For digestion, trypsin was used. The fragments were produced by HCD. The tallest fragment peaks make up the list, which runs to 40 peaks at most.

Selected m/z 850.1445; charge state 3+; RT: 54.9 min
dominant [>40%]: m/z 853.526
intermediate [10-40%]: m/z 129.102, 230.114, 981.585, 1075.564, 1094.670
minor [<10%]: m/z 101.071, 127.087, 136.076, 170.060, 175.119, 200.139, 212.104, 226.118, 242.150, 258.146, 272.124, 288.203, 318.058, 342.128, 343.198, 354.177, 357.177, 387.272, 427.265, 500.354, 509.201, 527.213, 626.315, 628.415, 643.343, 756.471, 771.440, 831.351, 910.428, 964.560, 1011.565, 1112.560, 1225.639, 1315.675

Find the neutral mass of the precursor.
2547.412 Da, from (m/z − 1.00728) × 3.

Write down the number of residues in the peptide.
22 amino acid residues.

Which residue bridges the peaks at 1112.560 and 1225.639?
Difference 113.079, in line with leucine or isoleucine (L/I) (residue mass 113.084).

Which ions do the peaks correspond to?
- y1, 175.12
- y2, 288.20
- y3, 387.27
- y4, 500.35
- y5, 628.42
- y6, 756.47
- y7, 853.53
- y7++, 427.27
- y8, 981.59
- y9, 1094.67
- b6, 643.34
- b7, 771.44
- b10, 1112.56
- b11, 1225.64
- y8-NH3, 964.56
- b6-NH3, 626.32
- internal-TQ-H2O, 212.10
- internal-QP, 226.12
- internal-TQ, 230.11
- internal-QI, 242.15
- internal-EK, 258.15
- internal-PED, 342.13
- internal-ITQ, 343.20
- internal-QPQ, 354.18
- imm. Q, 101.07

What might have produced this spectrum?
(carb)-GTAEKLKPEDITQIQPQQLVLR [0.85]; or GTAEK(carb)LKPEDITQIQPQQLVLR [0.10]

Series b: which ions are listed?
b6, b7, b10 and b11.